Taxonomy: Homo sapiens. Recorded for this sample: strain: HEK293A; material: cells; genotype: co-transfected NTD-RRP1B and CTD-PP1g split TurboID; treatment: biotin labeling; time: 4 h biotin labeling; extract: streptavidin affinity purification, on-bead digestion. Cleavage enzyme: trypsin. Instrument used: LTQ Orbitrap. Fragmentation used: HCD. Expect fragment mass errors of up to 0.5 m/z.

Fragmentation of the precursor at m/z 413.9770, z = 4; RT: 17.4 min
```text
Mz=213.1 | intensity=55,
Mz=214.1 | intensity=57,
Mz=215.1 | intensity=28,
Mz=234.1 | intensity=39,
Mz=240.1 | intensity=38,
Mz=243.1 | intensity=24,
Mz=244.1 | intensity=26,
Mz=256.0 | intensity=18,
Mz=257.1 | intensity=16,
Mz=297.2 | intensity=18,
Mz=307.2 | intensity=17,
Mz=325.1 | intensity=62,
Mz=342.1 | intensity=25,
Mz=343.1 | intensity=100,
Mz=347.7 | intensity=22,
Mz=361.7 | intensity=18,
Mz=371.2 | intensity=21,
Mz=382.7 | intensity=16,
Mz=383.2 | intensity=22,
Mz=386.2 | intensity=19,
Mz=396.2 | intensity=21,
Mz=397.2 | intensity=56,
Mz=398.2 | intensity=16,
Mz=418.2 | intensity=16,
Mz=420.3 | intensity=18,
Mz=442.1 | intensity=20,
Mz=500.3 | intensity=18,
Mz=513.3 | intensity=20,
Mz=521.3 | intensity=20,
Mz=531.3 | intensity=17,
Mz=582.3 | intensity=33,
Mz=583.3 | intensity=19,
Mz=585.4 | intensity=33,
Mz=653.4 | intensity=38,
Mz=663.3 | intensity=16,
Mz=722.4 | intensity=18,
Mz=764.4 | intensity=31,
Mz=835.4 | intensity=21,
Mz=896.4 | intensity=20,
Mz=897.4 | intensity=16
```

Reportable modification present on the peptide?
No.

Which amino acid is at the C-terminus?
Residue: lysine (K).

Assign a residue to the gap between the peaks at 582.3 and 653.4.
A difference of 71.1 is observed; it matches alanine (A), residue mass 71.0.

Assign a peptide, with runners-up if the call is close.
- LLEKSSVDQAGKYSK (0.99)

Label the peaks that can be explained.
y3+ (397.2); y2+ (234.1); y6+ (653.4); y5+ (582.3); y11++ (585.4); b4++ (243.1); y8+ (896.4); y10+++ (361.7); y3+ iso1 (398.2)